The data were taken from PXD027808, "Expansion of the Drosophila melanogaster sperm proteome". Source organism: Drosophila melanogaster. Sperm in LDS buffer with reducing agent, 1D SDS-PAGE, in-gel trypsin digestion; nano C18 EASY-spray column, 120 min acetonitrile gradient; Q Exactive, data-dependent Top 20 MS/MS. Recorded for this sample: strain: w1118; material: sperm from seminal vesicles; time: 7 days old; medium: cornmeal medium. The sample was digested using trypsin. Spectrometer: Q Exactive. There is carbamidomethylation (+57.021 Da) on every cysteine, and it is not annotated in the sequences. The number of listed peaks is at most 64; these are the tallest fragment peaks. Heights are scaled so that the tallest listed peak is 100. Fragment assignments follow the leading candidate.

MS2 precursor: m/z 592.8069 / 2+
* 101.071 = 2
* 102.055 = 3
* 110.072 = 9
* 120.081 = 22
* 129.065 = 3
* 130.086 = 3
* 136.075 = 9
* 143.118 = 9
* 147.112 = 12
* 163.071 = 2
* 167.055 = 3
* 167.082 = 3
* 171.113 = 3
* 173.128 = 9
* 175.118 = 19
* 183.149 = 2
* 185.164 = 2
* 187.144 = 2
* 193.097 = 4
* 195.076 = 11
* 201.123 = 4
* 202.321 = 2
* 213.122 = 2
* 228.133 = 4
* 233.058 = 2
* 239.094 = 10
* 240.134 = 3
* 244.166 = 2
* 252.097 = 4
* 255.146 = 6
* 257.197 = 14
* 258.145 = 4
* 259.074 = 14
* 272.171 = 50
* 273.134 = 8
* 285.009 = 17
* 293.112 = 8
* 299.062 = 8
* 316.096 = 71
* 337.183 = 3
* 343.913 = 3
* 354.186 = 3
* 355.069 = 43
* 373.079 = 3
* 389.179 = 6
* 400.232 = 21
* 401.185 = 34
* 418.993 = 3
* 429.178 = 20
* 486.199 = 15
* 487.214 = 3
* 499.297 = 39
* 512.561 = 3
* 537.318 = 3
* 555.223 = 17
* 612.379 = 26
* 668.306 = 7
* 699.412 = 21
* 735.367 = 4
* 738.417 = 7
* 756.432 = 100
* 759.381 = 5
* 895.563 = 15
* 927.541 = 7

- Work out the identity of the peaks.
  y7 at 756.43, b3 at 316.10, y2 at 272.17, y4 at 499.30, a4 at 401.19, y5 at 612.38, y3 at 400.23, y6 at 699.41, b4 at 429.18, y1 at 175.12, b6-H2O at 555.22, b5 at 486.20, b2 at 259.07, b2-CH4SO at 195.08, int SI-CO at 173.13, int GL-CO at 143.12, y7-H2O at 738.42, b7-H2O at 668.31, y2-NH3 at 255.15, int VQ at 228.13, b3-CH4SO at 252.10, int LGS at 258.15, int SI at 201.12, int GL at 171.11, int LGS-H2O at 240.13, imm Q at 101.07

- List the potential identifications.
  1) (pyro)-QM(ox)GLGSIVQPR (firm, 99%)